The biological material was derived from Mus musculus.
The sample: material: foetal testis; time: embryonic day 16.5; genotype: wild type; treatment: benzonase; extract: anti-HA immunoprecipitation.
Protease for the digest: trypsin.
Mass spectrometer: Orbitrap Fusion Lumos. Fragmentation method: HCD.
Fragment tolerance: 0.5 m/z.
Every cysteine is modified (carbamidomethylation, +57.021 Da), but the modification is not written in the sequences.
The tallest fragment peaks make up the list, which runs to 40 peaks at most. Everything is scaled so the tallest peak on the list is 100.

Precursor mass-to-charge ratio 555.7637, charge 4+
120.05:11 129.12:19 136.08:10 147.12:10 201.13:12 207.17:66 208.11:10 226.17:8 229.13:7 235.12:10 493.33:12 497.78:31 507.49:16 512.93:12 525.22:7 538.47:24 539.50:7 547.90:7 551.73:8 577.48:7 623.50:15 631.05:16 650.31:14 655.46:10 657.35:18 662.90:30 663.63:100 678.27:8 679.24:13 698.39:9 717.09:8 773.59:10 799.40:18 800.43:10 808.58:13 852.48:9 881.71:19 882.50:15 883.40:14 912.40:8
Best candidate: WASLADSYSDAGLPEDGPGRR
Match probability: 45%
Lower-ranked matches: SLPIVFDDFVDMEFGTGAMK isolated at M+1 (5%)
Precursor neutral mass: 2219.026 Da
Annotation for the first candidate:
120.05 11 n/a
129.12 19 n/a
136.08 10 imm(Y)
147.12 10 n/a
201.13 12 n/a
207.17 66 n/a
208.11 10 n/a
226.17 8 n/a
229.13 7 n/a
235.12 10 n/a
493.33 12 n/a
497.78 31 n/a
507.49 16 n/a
512.93 12 n/a
525.22 7 y5-NH3
538.47 24 n/a
539.50 7 n/a
547.90 7 n/a
551.73 8 n/a
577.48 7 n/a
623.50 15 n/a
631.05 16 n/a
650.31 14 n/a
655.46 10 n/a
657.35 18 y6
662.90 30 n/a
663.63 100 y13 2+
678.27 8 n/a
679.24 13 n/a
698.39 9 n/a
717.09 8 n/a
773.59 10 b15-H2O 2+
799.40 18 n/a
800.43 10 n/a
808.58 13 n/a
852.48 9 n/a
881.71 19 y17 2+
882.50 15 n/a
883.40 14 n/a
912.40 8 n/a